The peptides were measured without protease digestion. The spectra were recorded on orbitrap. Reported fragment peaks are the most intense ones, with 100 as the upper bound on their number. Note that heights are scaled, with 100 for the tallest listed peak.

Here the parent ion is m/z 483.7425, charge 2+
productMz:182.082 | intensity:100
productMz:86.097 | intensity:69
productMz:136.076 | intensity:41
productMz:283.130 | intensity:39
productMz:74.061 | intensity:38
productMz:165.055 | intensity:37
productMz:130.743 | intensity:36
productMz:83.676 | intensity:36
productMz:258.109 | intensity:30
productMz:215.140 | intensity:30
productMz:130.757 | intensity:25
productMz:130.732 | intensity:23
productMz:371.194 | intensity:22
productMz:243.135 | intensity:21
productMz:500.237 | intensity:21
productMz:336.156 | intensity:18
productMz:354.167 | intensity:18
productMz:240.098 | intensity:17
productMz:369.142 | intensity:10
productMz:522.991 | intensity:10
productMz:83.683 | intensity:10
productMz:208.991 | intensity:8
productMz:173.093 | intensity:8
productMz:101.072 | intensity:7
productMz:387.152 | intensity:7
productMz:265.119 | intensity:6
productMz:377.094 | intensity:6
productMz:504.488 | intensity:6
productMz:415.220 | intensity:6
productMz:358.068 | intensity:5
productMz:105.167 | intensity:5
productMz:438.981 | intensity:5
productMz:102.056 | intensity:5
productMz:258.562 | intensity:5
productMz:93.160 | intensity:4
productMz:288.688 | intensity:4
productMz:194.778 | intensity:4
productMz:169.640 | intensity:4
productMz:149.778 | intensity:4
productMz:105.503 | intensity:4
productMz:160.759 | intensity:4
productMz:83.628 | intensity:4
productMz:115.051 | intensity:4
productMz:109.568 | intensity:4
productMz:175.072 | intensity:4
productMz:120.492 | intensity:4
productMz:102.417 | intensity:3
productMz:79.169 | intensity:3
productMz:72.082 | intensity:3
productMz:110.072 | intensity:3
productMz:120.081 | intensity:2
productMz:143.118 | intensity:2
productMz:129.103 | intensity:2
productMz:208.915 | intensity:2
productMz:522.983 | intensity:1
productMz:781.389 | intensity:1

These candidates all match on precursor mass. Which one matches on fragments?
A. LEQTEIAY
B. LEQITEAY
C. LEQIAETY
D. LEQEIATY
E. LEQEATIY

The answer is D. b and y ions that find a matching peak: 3 for A, 3 for B, 4 for C, 6 for D and 4 for E.

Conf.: near certain
Fragment annotation:
* 74.061 = immonium T
* 86.097 = immonium L/I
* 101.072 = immonium Q
* 102.056 = immonium E
* 136.076 = immonium Y
* 173.093 = int AT
* 182.082 = y1
* 215.140 = a2
* 240.098 = int EQ-H2O
* 243.135 = b2
* 258.109 = int EQ
* 265.119 = y2-H2O
* 283.130 = y2
* 336.156 = y3-H2O
* 354.167 = y3
* 369.142 = int EQE-H2O
* 371.194 = b3
* 387.152 = int EQE
* 415.220 = int EIAT
* 500.237 = b4